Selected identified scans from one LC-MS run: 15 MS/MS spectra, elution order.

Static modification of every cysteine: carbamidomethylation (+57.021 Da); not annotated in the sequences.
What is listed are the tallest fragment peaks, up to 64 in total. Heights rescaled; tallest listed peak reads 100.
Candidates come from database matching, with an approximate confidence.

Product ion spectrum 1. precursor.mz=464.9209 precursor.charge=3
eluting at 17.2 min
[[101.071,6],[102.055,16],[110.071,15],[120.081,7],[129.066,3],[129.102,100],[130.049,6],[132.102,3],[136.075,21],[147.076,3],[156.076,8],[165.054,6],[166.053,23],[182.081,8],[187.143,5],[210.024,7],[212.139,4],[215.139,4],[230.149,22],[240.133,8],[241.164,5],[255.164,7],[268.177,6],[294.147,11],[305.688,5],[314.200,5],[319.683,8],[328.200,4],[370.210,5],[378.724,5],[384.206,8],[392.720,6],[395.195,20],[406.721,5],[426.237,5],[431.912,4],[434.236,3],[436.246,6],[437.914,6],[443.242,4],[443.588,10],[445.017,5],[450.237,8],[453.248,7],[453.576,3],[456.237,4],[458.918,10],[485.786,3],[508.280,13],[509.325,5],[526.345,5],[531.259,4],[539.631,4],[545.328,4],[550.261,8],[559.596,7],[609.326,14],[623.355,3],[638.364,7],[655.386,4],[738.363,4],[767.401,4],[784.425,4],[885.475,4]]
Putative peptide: KRLQEETLTKM(ox) (prob. 99%)
Precursor error: -2.4 ppm
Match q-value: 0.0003
Termini: one end was not made by the enzyme
Matched peaks: 101.071 Q immonium; 102.055 E immonium; 166.053 y1; 230.149 y2-CH4SO; 255.164 b4-NH3^2; 268.177 b2-NH3; 294.147 y2; 319.683 b5-NH3^2; 328.200 b5^2; 384.206 b6-NH3^2; 392.720 b6^2; 395.195 y3; 434.236 b7-H2O^2; 443.242 b7^2; 443.588 precursor-CH4SO^3; 458.918 precursor-H2O^3; 508.280 y4; 526.345 b4; 545.328 y5-CH4SO; 609.326 y5; 638.364 b5-NH3; 655.386 b5; 738.363 y6; 767.401 b6-NH3; 784.425 b6; 885.475 b7

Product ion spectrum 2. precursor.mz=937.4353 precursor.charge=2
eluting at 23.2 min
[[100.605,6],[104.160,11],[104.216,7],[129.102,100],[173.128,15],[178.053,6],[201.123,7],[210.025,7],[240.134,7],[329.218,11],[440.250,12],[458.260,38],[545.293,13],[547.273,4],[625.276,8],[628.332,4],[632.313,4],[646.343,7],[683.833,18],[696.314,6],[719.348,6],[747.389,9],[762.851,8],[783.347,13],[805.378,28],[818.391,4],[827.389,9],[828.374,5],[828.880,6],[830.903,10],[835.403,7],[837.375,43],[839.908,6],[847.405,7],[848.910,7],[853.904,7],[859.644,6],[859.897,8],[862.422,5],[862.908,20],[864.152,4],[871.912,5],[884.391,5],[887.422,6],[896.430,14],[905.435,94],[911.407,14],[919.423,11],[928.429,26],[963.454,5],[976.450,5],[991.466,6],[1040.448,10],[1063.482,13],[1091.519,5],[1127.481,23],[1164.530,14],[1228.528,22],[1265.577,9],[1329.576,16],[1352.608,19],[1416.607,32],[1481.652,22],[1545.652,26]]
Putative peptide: SLKESTTSEQSARM(ox)TAM (prob. 99%)
Precursor error: +0.2 ppm
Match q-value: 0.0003
Termini: one end was not made by the enzyme
Matched peaks: 173.128 a2; 201.123 b2; 329.218 b3; 440.250 b4-H2O; 458.260 b4; 545.293 b5; 625.276 y5; 628.332 b6-H2O; 632.313 y6-CH4SO; 646.343 b6; 696.314 y6; 719.348 y7-CH4SO; 747.389 b7; 783.347 y7; 805.378 y15-CH4SO^2; 818.391 b15-H2O^2; 827.389 b15^2; 828.374 y15-H2O^2; 828.880 y15-H2O^2 iso1; 837.375 y15^2; 847.405 y8-CH4SO; 853.904 b16-H2O^2; 862.908 b16^2; 905.435 precursor-CH4SO^2; 911.407 y8; 928.429 precursor-H2O^2; 963.454 b9; 976.450 y9-CH4SO; 1040.448 y9; 1063.482 y10-CH4SO; 1091.519 b10; 1127.481 y10; 1164.530 y11-CH4SO; 1228.528 y11; 1265.577 y12-CH4SO; 1329.576 y12; 1352.608 y13-CH4SO; 1416.607 y13; 1481.652 y14-CH4SO; 1545.652 y14

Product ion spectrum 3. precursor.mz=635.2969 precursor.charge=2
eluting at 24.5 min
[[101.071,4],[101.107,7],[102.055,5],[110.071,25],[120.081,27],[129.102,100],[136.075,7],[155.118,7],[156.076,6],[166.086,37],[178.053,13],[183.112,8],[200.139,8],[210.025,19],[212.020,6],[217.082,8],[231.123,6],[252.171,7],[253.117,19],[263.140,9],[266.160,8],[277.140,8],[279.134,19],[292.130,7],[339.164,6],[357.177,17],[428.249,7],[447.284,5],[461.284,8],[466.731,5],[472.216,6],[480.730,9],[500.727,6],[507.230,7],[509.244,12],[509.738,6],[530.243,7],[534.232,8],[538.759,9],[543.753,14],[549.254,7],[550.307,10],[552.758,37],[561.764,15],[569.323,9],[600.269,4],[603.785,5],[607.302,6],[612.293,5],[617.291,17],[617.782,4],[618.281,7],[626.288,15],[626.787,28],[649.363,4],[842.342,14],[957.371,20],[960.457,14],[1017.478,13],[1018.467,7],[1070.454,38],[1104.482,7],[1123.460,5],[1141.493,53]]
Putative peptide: KALDRCSEGSF (prob. 99%)
Precursor error: -2.1 ppm
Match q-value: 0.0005
Termini: one end was not made by the enzyme
Matched peaks: 101.107 a1; 102.055 E immonium; 120.081 F immonium; 166.086 y1; 183.112 b2-NH3; 200.139 b2; 217.082 int(SE); 253.117 y2; 292.130 y3-H2O; 428.249 b4; 472.216 b8-NH3^2; 480.730 b8^2; 500.727 b9-NH3^2; 509.244 b9^2; 543.753 b10-H2O^2; 552.758 b10^2; 626.288 precursor-H2O^2; 626.787 precursor-NH3^2; 842.342 y7; 957.371 y8; 960.457 b8; 1017.478 b9; 1070.454 y9; 1141.493 y10

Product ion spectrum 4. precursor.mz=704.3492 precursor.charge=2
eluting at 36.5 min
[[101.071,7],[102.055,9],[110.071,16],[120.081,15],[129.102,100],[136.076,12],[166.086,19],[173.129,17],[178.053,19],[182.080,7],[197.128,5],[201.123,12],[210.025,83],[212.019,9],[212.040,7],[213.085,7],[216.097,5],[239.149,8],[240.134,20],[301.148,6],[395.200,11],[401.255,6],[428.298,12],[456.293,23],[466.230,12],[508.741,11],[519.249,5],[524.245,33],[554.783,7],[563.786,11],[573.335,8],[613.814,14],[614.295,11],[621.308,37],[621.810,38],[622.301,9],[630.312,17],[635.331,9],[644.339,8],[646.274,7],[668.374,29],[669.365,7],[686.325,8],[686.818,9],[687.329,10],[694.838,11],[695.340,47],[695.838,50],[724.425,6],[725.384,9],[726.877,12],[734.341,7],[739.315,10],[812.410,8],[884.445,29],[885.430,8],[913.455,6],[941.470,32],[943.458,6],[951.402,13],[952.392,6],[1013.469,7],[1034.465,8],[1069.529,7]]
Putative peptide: VRSIPDGSEKGDF picked at isotope +1 (prob. 99%)
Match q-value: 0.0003
Matched peaks: 102.055 E immonium; 120.081 F immonium; 166.086 y1; 239.149 b2-NH3; 301.148 int(KGD); 428.298 a4; 456.293 b4; 466.230 y4; 524.245 y10-NH3^2; 554.783 b11-H2O^2; 563.786 b11^2; 621.308 b12^2; 621.810 b12^2 iso1; 668.374 b6; 694.838 precursor-H2O^2; 695.340 precursor-NH3^2; 695.838 precursor-NH3^2 iso1; 725.384 b7; 739.315 y7; 812.410 b8; 941.470 b9; 951.402 y9

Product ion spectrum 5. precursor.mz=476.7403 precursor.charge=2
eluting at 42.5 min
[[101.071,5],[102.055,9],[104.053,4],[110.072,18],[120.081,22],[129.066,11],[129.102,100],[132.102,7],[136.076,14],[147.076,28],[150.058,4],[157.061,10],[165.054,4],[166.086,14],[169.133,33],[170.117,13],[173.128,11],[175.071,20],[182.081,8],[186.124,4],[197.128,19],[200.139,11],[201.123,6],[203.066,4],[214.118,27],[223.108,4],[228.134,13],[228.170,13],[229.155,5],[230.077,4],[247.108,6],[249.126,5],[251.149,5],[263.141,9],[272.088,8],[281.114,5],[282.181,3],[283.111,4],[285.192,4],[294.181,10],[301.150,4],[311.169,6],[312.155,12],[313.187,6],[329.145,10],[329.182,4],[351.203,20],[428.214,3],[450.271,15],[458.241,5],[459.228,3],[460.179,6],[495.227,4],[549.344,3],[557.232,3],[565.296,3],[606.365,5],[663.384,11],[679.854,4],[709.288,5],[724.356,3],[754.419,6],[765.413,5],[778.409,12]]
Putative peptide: SSN(deam)GGVVKGF (prob. 99%)
Precursor error: -0.1 ppm
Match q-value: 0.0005
Matched peaks: 120.081 F immonium; 147.076 a2; 157.061 b2-H2O; 166.086 y1; 175.071 b2; 214.118 int(GGV); 223.108 y2; 230.077 int(N(deam)GG); 272.088 b3-H2O; 285.192 int(VKG); 313.187 int(GGVV); 329.145 int(N(deam)GGV); 351.203 y3; 450.271 y4; 549.344 y5; 606.365 y6; 663.384 y7; 778.409 y8

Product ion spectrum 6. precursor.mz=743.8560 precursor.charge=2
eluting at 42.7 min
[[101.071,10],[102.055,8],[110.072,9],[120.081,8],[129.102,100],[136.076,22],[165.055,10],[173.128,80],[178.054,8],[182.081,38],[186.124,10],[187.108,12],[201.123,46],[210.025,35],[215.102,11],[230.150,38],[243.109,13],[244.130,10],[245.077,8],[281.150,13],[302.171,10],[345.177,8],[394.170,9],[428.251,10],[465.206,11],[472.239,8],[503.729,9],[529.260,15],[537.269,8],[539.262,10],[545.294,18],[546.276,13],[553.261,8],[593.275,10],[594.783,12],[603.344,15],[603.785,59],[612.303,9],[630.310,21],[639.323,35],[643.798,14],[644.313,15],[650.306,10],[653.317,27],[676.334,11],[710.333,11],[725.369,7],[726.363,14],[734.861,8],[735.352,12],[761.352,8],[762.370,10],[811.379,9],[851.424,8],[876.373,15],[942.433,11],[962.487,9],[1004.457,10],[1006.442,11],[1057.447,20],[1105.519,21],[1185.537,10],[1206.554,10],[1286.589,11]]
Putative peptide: SLTKDMTGKEDVY (prob. 99%)
Precursor error: -3.1 ppm
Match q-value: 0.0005
Termini: one end was not made by the enzyme
Matched peaks: 102.055 E immonium; 136.076 Y immonium; 173.128 a2; 182.081 y1; 186.124 int(GK); 187.108 int(DV-CO); 201.123 b2; 215.102 int(DV); 230.150 int(TK); 244.130 int(KD); 245.077 int(ED); 281.150 y2; 302.171 b3; 345.177 int(TKD); 472.239 int(KEDV); 537.269 b10-H2O^2; 545.294 b5; 546.276 b10^2; 593.275 y10^2; 594.783 b11-H2O^2; 603.785 b11^2; 643.798 y11^2; 644.313 b12-H2O^2; 653.317 y5; 676.334 b6; 710.333 y6; 734.861 precursor-H2O^2; 735.352 precursor-NH3^2; 811.379 y7; 942.433 y8; 962.487 b9; 1057.447 y9; 1185.537 y10; 1206.554 b11; 1286.589 y11

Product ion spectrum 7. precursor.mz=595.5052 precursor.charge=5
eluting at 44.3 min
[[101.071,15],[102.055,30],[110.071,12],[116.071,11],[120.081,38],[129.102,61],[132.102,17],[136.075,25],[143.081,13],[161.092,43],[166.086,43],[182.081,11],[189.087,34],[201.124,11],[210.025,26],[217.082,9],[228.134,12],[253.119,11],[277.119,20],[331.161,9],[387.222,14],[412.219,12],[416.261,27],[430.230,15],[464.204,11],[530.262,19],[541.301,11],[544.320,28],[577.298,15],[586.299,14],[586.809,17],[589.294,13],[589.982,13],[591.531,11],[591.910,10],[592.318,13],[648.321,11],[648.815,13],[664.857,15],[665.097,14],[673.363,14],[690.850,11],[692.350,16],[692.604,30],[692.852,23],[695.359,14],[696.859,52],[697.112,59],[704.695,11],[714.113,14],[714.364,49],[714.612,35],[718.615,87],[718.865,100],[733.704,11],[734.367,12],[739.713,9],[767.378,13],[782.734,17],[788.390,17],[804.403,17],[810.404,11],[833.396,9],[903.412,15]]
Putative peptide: TSEQLRQVEELKKKDQEDDEQQRL picked at isotope +1 (prob. 90%)
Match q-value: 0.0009
Matched peaks: 101.071 Q immonium; 102.055 E immonium; 132.102 y1; 161.092 a2; 189.087 b2; 416.261 y3; 544.320 y4; 648.815 b11-NH3^2; 673.363 y5; 767.378 b19^3; 788.390 y6; 810.404 b20^3; 903.412 y7

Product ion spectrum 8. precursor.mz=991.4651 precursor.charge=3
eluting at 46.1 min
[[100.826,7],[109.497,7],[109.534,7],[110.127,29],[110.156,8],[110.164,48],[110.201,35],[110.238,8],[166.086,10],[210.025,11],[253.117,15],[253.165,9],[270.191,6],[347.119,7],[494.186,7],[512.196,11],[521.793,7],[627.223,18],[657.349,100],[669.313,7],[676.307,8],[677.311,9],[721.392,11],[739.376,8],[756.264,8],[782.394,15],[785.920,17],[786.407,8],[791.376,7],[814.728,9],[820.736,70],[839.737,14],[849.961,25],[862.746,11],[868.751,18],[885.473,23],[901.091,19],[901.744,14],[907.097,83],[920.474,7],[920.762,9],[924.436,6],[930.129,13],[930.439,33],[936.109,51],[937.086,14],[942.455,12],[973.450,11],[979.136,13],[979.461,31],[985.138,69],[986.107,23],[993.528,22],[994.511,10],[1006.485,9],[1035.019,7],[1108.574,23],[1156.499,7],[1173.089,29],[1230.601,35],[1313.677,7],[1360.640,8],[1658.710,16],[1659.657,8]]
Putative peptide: LRAGVYPERVGDKEKASETEEN(deam)GSDSF picked at isotope +1 (prob. 90%)
Matched peaks: 166.086 y1; 253.117 y2; 253.165 b2-NH3; 270.191 b2; 347.119 int(GSDS); 494.186 y5-H2O; 512.196 y5; 521.793 b9^2; 627.223 y6; 657.349 b12^2; 721.392 b13^2; 756.264 y7; 785.920 b14^2; 849.961 b15^2; 885.473 b16^2; 920.474 b17-NH3^2; 985.138 precursor-H2O^3; 993.528 b18^2; 1108.574 b20^2; 1156.499 y21^2; 1173.089 b21^2; 1230.601 b22^2; 1313.677 b12; 1658.710 y15

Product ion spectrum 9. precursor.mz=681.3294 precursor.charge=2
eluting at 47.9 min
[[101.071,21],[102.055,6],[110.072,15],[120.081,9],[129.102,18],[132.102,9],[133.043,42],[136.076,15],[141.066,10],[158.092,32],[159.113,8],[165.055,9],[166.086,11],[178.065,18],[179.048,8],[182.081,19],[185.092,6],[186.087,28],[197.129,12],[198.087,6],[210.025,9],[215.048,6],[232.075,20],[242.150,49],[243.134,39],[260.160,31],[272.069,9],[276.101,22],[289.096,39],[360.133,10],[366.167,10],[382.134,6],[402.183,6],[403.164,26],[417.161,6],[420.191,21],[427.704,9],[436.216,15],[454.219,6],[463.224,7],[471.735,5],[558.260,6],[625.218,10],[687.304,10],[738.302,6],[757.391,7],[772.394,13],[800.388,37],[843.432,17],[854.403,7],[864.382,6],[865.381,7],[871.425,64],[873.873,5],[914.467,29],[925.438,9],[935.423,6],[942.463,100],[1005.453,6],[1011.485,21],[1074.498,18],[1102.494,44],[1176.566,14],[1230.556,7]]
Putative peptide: NASERELAACQL (prob. 99%)
Precursor error: +2.7 ppm
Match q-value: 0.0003
Termini: one end was not made by the enzyme
Matched peaks: 101.071 Q immonium; 102.055 E immonium; 132.102 y1; 133.043 C(cam) immonium; 158.092 a2; 186.087 b2; 232.075 int(AC); 242.150 y2-H2O; 243.134 y2-NH3; 260.160 y2; 289.096 int(CQ); 360.133 int(ACQ); 402.183 y3-H2O; 403.164 y3-NH3; 420.191 y3; 427.704 b8-NH3^2; 436.216 b8^2; 463.224 b9-NH3^2; 471.735 b9^2; 558.260 b5; 687.304 b6; 772.394 a7; 800.388 b7; 843.432 a8; 854.403 b8-NH3; 871.425 b8; 914.467 a9; 925.438 b9-NH3; 942.463 b9; 1074.498 a10; 1102.494 b10; 1176.566 y10; 1230.556 b11

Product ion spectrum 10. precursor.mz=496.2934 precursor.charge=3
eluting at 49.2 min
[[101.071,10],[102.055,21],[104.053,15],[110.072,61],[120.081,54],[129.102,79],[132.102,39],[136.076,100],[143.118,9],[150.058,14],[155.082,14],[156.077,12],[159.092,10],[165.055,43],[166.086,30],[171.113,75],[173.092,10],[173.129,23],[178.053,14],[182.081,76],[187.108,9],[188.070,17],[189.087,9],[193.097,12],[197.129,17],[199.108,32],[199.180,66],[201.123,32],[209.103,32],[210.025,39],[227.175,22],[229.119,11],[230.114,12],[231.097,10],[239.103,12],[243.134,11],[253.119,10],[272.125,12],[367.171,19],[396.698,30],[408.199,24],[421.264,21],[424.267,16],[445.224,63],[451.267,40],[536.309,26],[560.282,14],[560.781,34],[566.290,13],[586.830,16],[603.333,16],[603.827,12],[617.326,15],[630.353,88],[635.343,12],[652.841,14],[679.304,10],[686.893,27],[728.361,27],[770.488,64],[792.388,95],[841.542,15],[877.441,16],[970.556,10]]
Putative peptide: ILSTTEAPVKRASL picked at isotope +1 (prob. 99%)
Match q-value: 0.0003
Matched peaks: 102.055 E immonium; 132.102 y1; 199.180 a2; 201.123 y2-H2O; 227.175 b2; 421.264 y8^2; 536.309 y10^2; 586.830 y11^2; 630.353 y12^2; 686.893 y13^2; 770.488 y7; 970.556 y9

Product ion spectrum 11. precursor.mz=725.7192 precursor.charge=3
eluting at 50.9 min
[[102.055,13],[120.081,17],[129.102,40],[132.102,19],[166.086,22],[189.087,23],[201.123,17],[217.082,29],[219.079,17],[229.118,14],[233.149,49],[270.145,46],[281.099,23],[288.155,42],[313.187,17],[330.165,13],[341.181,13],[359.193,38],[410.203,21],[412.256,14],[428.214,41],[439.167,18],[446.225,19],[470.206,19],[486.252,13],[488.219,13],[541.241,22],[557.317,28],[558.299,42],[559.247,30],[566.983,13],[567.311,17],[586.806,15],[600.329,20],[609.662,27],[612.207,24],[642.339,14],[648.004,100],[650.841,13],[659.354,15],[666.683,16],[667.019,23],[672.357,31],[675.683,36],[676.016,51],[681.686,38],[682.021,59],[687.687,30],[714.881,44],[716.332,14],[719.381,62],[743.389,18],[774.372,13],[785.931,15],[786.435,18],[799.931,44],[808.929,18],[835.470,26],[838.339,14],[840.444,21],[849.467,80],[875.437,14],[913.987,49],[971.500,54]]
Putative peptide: RKASDSELERQKGLVEDTL picked at isotope +1 (prob. 98%)
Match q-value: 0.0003
Matched peaks: 102.055 E immonium; 132.102 y1; 233.149 y2; 330.165 y3-H2O; 558.299 b5; 586.806 b10^2; 650.841 b11^2; 714.881 b12^2; 719.381 precursor-H2O^3; 743.389 b13^2; 774.372 b7; 799.931 b14^2; 808.929 y14^2; 849.467 b15^2; 913.987 b16^2; 971.500 b17^2

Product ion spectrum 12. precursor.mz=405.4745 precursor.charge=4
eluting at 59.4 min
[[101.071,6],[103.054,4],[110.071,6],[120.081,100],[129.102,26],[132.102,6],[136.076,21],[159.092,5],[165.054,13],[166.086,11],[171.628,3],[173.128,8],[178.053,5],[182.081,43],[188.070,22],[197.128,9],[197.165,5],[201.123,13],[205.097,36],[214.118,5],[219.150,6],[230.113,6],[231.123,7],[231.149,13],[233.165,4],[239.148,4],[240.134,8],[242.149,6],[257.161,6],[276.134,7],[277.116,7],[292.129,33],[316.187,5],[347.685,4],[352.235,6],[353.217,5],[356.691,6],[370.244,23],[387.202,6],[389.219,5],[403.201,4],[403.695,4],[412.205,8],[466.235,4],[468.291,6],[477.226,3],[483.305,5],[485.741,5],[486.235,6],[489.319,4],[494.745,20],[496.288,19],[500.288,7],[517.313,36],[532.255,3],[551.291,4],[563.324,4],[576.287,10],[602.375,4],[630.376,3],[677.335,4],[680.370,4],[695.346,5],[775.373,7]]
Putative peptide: KQIFLGGVDKHTQF picked at isotope +1 (prob. 99%)
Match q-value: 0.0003
Matched peaks: 101.071 Q immonium; 110.071 H immonium; 120.081 b2-H2O^2; 166.086 y1; 214.118 int(GGV); 239.148 b2-H2O; 240.134 b2-NH3; 257.161 b2; 276.134 y2-H2O; 277.116 y2-NH3; 352.235 b3-H2O; 353.217 b3-NH3; 370.244 b3; 389.219 int(QIF); 466.235 y8^2; 485.741 y9-H2O^2; 486.235 y9-NH3^2; 489.319 a4; 494.745 y9^2; 500.288 b4-NH3; 517.313 b4; 532.255 y4; 551.291 y10^2; 775.373 y6

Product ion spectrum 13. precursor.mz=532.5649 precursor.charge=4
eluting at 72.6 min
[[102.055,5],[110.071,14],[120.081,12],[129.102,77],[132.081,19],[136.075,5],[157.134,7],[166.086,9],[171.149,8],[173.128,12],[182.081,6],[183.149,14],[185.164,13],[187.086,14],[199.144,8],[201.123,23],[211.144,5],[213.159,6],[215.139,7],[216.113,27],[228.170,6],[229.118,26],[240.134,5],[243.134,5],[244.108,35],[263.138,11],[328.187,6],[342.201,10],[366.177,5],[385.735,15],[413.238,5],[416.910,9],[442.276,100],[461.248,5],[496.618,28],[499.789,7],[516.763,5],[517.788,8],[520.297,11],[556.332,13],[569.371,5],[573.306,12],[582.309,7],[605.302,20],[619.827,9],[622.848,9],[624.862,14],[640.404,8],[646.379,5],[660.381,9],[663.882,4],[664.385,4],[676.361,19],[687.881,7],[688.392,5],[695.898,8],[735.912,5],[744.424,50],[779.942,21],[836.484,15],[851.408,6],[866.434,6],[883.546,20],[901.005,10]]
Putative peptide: KVVEIAPAAHLDPQLRTRL (prob. 99%)
Precursor error: -0.9 ppm
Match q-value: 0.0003
Termini: one end was not made by the enzyme
Matched peaks: 102.055 E immonium; 110.071 H immonium; 171.149 int(VV-CO); 199.144 int(VV); 201.123 int(VE-CO); 211.144 b2-NH3; 215.139 int(EI-CO); 228.170 b2; 229.118 int(VE); 240.134 int(APA); 243.134 int(EI); 328.187 int(VVE); 342.201 int(VEI); 366.177 int(HLD); 413.238 int(VEIA); 416.910 y10^3; 442.276 y7^2; 496.618 y13^3; 499.789 y8^2; 520.297 y14^3; 556.332 y9^2; 605.302 int(PAAHLD); 622.848 b12^2; 624.862 y10^2; 640.404 b6; 660.381 y11^2; 695.898 y12^2; 735.912 y13-NH3^2; 744.424 y13^2; 779.942 y14^2; 836.484 y15^2; 883.546 y7; 901.005 y16^2

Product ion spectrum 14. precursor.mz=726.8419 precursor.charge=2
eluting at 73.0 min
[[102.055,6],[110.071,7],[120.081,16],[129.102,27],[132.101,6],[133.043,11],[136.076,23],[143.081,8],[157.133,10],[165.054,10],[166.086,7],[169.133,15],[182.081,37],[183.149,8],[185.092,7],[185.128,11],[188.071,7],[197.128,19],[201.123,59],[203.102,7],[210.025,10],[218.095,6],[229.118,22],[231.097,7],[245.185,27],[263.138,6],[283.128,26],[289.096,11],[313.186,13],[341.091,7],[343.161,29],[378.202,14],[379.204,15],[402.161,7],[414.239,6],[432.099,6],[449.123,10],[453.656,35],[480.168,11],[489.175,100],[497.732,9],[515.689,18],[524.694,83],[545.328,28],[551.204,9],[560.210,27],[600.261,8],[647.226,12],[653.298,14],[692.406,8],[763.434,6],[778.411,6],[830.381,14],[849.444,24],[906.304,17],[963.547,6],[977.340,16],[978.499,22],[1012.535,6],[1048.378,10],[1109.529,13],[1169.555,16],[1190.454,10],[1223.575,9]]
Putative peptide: DLNMEARPIETY picked at isotope +1 (prob. 90%)
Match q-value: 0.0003
Matched peaks: 102.055 E immonium; 136.076 Y immonium; 182.081 y1; 201.123 a2; 229.118 b2; 283.128 y2; 343.161 b3; 778.411 y6; 830.381 b7; 849.444 y7; 1109.529 y9; 1169.555 b10; 1223.575 y10

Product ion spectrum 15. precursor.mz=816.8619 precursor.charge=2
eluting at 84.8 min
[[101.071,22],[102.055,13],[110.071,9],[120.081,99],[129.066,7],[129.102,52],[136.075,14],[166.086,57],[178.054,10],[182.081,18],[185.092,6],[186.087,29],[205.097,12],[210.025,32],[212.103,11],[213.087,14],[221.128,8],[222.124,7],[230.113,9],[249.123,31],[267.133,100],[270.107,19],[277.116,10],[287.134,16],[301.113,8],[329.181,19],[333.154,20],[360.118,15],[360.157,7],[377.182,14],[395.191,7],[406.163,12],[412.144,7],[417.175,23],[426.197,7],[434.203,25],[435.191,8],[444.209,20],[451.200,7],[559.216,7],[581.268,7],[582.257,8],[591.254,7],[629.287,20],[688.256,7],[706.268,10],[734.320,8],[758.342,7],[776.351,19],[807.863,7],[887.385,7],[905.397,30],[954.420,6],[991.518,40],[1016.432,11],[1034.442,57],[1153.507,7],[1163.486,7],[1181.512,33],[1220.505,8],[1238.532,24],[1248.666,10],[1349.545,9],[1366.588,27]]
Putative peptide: KAEN(deam)GQFEEFGQTF (prob. 98%)
Precursor error: -0.7 ppm
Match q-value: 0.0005
Matched peaks: 101.071 Q immonium; 102.055 E immonium; 120.081 F immonium; 166.086 y1; 186.087 int(GQ); 205.097 int(FG); 212.103 int(QT-H2O); 230.113 int(QT); 249.123 y2-H2O; 267.133 y2; 277.116 int(FE); 287.134 int(GQT); 301.113 int(N(deam)GQ); 329.181 b3; 333.154 int(GQF); 377.182 y3-H2O; 395.191 y3; 406.163 int(FEE); 426.197 b4-H2O; 434.203 y4-H2O; 435.191 y4-NH3; 444.209 b4; 581.268 y5-H2O; 582.257 y5-NH3; 591.254 b10^2; 629.287 b6; 734.320 b13^2; 758.342 b7-H2O; 776.351 b7; 887.385 b8-H2O; 905.397 b8; 1016.432 b9-H2O; 1034.442 b9; 1153.507 a10; 1181.512 b10; 1238.532 b11; 1366.588 b12

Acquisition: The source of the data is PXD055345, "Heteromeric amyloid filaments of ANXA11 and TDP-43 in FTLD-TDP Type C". Sample source (organism): Homo sapiens. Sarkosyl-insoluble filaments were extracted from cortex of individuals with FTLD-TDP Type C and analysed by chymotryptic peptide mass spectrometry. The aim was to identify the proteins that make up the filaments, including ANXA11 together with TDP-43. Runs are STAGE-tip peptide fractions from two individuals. The sample was digested using chymotrypsin. For these measurements the instrument was Q Exactive Plus and fragmentation was done by HCD.